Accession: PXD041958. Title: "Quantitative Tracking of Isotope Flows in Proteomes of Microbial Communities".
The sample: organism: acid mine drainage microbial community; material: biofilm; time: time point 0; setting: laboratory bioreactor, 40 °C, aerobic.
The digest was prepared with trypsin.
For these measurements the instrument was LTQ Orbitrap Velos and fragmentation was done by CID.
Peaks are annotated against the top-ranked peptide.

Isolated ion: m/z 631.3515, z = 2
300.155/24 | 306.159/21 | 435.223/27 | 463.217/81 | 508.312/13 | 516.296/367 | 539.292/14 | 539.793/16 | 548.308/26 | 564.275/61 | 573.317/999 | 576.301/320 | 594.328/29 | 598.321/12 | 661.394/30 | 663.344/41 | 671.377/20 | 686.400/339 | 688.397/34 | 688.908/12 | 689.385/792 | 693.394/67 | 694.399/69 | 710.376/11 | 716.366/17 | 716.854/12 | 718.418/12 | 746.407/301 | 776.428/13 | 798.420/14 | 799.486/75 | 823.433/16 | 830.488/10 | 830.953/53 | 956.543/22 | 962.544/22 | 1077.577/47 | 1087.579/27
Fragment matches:
| m/z | ion |
|---|---|
| 300.155 | b3 |
| 306.159 | y2 |
| 435.223 | a4 |
| 463.217 | b4 |
| 516.296 | y4 |
| 539.292 | y9++ |
| 539.793 | y9++ iso1 |
| 548.308 | a5 |
| 573.317 | y5 |
| 576.301 | b5 |
| 661.394 | a6 |
| 671.377 | b6-H2O |
| 686.400 | y6 |
| 689.385 | b6 |
| 746.407 | b7 |
| 799.486 | y7 |
| 956.543 | b9 |
| 962.544 | y8 |
| 1077.577 | y9 |
| 1087.579 | b10 |
Ranked matches:
- AIDYLLGPIMR (near certain)
Modified residues: none
Molecular formula: C58H96N14O15S
Theoretical neutral mass: 1260.6900 Da
Share of listed intensity explained: 88%
Backbone bonds with an ion: 8 of 10
Precursor neutral mass: 1260.688 Da